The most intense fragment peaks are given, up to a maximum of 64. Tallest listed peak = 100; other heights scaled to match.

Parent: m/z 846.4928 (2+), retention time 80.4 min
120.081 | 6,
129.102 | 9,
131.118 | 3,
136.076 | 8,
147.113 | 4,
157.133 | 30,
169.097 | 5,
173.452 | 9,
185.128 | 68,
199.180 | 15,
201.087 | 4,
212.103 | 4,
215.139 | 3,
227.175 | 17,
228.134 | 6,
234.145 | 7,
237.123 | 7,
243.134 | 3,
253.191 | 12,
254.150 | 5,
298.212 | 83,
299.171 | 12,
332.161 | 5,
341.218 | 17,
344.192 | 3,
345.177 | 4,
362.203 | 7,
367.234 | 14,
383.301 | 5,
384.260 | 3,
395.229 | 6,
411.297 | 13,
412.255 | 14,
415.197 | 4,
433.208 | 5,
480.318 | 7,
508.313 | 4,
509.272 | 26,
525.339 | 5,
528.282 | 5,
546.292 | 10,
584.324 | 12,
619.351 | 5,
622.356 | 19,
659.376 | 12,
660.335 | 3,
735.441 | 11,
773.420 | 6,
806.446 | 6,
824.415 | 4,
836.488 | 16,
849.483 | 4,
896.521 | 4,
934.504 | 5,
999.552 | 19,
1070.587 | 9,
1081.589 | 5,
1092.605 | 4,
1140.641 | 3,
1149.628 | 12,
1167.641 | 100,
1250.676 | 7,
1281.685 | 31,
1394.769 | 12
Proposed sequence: AIILNPAYTLLFQSK, very high
Elemental formula: C81H130N18O21 | Mass error: +3.1 ppm | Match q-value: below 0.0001 | From protein: Glutathionylspermidine synthetase (SMUL_0144, A0AA86AL19) | Position in protein: 262-276 | Taxon: Sulfurospirillum multivorans | Measured neutral mass: 1690.971 Da
Annotation: y1 at 147.113, y2 at 234.145, y3 at 362.203, y4 at 509.272, y5 at 622.356, y6 at 735.441, y7 at 836.488, y8 at 999.552, y9 at 1070.587, y10 at 1167.641, y10++ at 584.324, y11 at 1281.685, y12 at 1394.769, b2 at 185.128, b3 at 298.212, b4 at 411.297, b5 at 525.339, y1-H2O at 129.102, y3-H2O at 344.192, y3-NH3 at 345.177, y10-H2O at 1149.628, b5-NH3 at 508.313, a2 at 157.133, a4 at 383.301, internal PA at 169.097, internal II-CO at 199.180, internal NP at 212.103, internal TL at 215.139, internal II at 227.175, internal LN at 228.134, internal PAY at 332.161, internal ILN at 341.218, internal PAYT at 433.208, internal PAYTL at 546.292, internal PAYTLL at 659.376, immonium F at 120.081, immonium Y at 136.076

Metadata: Species in the dataset: Sulfurospirillum multivorans and Sulfurospirillum cavolei NBRC 109482. Cells lysed by bead mill; crude extract run briefly into SDS gel, band excised, reduced, alkylated, trypsin digested, ZipTip desalted; nano-LC C18 90 min gradient, Orbitrap Fusion DDA with HCD. Recorded for this sample: material: cells; extract: crude extract, short SDS gel cleanup. Proteins were subjected to digestion with trypsin. Instrument and fragmentation method: Orbitrap Fusion, HCD.